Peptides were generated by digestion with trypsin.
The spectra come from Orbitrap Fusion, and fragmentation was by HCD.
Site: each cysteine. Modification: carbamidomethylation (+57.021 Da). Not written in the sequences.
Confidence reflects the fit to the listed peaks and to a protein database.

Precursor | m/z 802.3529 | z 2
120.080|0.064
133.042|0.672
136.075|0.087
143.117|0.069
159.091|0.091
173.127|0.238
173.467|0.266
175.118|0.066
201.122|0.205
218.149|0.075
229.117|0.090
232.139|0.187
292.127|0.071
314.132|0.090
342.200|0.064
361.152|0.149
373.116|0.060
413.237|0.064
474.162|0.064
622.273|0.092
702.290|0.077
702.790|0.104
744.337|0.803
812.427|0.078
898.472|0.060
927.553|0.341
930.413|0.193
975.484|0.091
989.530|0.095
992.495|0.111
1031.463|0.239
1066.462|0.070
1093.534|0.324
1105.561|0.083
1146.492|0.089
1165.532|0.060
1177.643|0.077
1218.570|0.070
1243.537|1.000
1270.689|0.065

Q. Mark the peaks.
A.
mz,ion
175.118,y1
232.139,y2
744.337,y6
930.413,y7
1031.463,y8
1146.492,y9
1243.537,y10
622.273,y10++
702.290,y11++
201.122,b2
361.152,b3
173.127,a2
314.132,internal-PDT
373.116,internal-CPD
474.162,internal-CPDT
133.042,Imm-C(cam)
159.091,Imm-W
702.790,y11++ isotope

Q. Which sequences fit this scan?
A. SLCPDTWPNWDGR
Match probability: 0.99

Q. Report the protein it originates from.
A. Unconventional myosin-Ic (H4Q32_013197, A0ABQ8M132), residues 632 to 644 (shared; other genes: 1).

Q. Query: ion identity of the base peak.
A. Assignment for m/z 1243.537: y10, i.e. the last 10 residues (PDTWPNWDGR), charge 1+.

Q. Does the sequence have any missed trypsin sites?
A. Zero.

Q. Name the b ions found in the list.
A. b2 and b3.